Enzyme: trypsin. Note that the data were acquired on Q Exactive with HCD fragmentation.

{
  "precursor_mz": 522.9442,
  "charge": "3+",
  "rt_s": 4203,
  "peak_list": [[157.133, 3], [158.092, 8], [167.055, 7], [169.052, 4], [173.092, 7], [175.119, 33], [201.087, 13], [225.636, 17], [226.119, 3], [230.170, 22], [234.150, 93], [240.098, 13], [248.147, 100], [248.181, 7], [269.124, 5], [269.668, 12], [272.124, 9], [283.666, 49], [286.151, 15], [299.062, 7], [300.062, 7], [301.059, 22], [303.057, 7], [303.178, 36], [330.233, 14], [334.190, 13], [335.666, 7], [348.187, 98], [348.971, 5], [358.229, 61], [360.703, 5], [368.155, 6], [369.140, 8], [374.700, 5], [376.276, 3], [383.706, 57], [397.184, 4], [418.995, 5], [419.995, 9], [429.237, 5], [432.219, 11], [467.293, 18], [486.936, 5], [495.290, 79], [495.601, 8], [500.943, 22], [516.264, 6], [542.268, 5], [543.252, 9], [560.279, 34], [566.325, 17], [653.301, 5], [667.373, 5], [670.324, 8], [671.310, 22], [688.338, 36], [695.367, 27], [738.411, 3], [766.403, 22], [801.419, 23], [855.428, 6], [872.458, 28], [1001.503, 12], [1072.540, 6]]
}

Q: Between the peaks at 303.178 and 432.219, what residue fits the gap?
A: gap=129.041; residue=glutamate (E); residue mass=129.043

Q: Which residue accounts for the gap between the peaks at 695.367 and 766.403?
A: Spacing 71.036 -> alanine (A), residue mass 71.037.

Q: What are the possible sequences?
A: (+229.16)-QHAEALQQEQR, 99%

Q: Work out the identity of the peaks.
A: {"y1-NH3": 158.092, "int(AE-CO)": 173.092, "y1": 175.119, "int(AE)": 201.087, "intact tag": 230.170, "b2++": 248.147, "int(AEA)": 272.124, "b3++": 283.666, "y2-NH3": 286.151, "y2": 303.178, "a1": 330.233, "y5-H2O++": 335.666, "b4++": 348.187, "b1": 358.229, "b5-H2O++": 374.700, "b5++": 383.706, "y3": 432.219, "a2": 467.293, "b2": 495.290, "y4-H2O": 542.268, "y4-NH3": 543.252, "y4": 560.279, "b3": 566.325, "a4": 667.373, "y5-H2O": 670.324, "y5-NH3": 671.310, "y5": 688.338, "b4": 695.367, "a5": 738.411, "b5": 766.403, "y6": 801.419, "y7-NH3": 855.428, "y7": 872.458, "y8": 1001.503, "y9": 1072.540}